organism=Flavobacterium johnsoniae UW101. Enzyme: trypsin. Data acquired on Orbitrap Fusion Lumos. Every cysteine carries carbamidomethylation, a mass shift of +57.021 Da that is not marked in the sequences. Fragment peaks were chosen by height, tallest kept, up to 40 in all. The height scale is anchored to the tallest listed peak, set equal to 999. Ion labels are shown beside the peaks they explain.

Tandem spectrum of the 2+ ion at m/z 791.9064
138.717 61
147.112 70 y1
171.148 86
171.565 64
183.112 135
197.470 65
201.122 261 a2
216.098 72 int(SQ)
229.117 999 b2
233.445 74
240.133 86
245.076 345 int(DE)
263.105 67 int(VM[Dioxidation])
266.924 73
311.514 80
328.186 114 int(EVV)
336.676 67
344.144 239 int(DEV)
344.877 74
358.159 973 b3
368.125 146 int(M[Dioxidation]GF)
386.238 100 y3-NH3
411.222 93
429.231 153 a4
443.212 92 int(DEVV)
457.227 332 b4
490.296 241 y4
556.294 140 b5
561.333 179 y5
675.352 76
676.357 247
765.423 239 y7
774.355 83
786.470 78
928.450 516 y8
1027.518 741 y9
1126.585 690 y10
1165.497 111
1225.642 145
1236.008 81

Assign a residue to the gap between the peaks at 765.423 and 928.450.
Difference 163.027, in line with methionine (M) with dioxidation (residue mass 163.030).

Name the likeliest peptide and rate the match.
LDEVVVM[Dioxidation]GFASQKK (prob. 0.90)